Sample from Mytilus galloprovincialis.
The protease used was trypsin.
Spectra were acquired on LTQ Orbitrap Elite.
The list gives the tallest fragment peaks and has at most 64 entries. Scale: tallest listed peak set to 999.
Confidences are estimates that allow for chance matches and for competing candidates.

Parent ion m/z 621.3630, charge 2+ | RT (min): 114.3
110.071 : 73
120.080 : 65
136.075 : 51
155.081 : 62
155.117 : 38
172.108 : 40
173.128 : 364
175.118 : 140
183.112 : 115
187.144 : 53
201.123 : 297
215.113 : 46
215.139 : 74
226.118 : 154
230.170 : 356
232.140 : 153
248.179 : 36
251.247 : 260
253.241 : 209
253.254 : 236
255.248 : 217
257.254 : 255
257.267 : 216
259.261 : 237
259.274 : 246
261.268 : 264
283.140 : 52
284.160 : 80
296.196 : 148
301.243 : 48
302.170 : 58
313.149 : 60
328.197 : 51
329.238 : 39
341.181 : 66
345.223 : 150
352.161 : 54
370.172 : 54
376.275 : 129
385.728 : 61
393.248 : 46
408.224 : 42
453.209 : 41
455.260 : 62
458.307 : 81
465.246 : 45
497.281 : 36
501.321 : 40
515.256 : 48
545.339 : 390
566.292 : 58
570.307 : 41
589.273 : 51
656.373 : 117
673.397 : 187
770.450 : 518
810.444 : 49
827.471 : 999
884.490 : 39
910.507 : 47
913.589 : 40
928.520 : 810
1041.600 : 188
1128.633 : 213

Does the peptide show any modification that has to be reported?
No, none.

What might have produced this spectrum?
LSLTGPQSIIGR (0.99)

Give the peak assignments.
155.08 GP internal, 173.13 a2, 175.12 y1, 183.11 b2-H2O, 187.14 LT-CO internal, 201.12 b2, 215.11 y2-NH3, 215.14 LT internal, 226.12 PQ internal, 232.14 y2, 283.14 GPQ internal, 284.16 SLT-H2O internal, 296.20 b3-H2O, 302.17 SLT internal, 313.15 PQS internal, 328.20 y3-NH3, 345.22 y3, 370.17 GPQS internal, 385.73 y7++, 458.31 y4, 545.34 y5, 656.37 y6-NH3, 673.40 y6, 770.45 y7, 810.44 y8-NH3, 827.47 y8, 910.51 y9-H2O, 928.52 y9, 1041.60 y10, 1128.63 y11

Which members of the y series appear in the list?
y1, y2, y3, y4, y5, y6, y7, y8, y9, y10 and y11.

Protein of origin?
superoxide dismutase (MGAL_10B067307, A0A8B6HN15), residues 129 to 140 (not unique: other genes encoding it, 1).

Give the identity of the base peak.
The annotation at m/z 827.471 is y8, which stands for the last 8 residues (GPQSIIGR), charge 1+.

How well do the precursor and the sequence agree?
That is an error of -2.0 ppm, since the calculated m/z is 621.3642.